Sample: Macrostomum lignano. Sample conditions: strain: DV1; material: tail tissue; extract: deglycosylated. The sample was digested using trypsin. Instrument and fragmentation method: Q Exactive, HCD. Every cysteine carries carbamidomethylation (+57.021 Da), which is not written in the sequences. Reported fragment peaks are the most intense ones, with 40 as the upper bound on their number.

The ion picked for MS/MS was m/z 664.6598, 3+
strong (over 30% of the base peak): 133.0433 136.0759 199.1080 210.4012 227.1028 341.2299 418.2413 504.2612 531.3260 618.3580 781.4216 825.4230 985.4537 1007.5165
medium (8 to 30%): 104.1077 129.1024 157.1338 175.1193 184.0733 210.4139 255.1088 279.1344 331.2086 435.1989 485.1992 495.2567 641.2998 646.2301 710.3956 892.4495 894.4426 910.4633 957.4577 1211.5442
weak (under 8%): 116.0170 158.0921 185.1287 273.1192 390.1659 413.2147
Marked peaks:
175.1193 → y1
331.2086 → y3
418.2413 → y4
531.3260 → y5
618.3580 → y6
781.4216 → y7
910.4633 → y8
1007.5165 → y9
504.2612 → y9++
185.1287 → b2
341.2299 → b3
710.3956 → b8
825.4230 → b9
413.2147 → b9++
985.4537 → b10
1211.5442 → b12
158.0921 → y1-NH3
892.4495 → y8-H2O
495.2567 → y9-H2O++
157.1338 → a2
957.4577 → a10
199.1080 → int PT
227.1028 → int PE
273.1192 → int TGGG
390.1659 → int PEY
485.1992 → int PTGGGD
133.0433 → Imm-C(cam)
136.0759 → Imm-Y
Peptide: AIRPTGGGDCPEYSLSGVR (prob. 99%)
Modifications: only the fixed ones
Molecular formula: C83H134N26O29S
Cleavages seen: 12 of 18
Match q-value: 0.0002
From protein: VWFA domain-containing protein (BOX15_Mlig016172g1, A0A267EET3)
Location: 392-410
Protein's organism: Macrostomum lignano
Neutral mass: 1990.958 Da